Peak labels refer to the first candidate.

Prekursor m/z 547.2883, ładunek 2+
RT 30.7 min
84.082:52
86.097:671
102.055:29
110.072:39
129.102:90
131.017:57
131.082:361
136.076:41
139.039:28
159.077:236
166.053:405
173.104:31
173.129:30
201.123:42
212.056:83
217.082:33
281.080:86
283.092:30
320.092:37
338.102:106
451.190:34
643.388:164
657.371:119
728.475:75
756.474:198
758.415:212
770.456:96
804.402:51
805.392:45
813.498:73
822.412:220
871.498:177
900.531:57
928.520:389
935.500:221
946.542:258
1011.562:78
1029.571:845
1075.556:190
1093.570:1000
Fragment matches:
84.082	immonium K-NH3
86.097	immonium L/I
102.055	y1-CH4SO
131.082	a2
159.077	b2
166.053	y1
173.129	int. IS-CO
201.123	int. IS
217.082	y2-CH4SO
281.080	y2
320.092	y3-H2O
338.102	y3
451.190	y4
643.388	b6
728.475	a7
756.474	b7
758.415	y7-CH4SO
804.402	y7-H2O
805.392	y7-NH3
813.498	b8
822.412	y7
871.498	y8-CH4SO
900.531	a9
928.520	b9
935.500	y8
1093.570	p
Candidate sequences: {"SAISRKLGDM(ox)": "very high"}
Molecular formula: C44H80N14O16S
Calculated mass: 1092.5597 Da
Precursor mass error: +2.1 ppm
Intensity explained: 72%
Bond coverage: 6 of 9
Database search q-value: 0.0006

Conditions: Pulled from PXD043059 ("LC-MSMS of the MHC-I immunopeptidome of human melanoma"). Organism(s): Homo sapiens. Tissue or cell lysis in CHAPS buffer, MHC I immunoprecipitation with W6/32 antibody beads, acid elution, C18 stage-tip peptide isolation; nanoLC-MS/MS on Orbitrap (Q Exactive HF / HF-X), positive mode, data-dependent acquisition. The sample: extract: MHC class I immunoprecipitated peptides. No enzymatic digestion preceded the measurement of these peptides.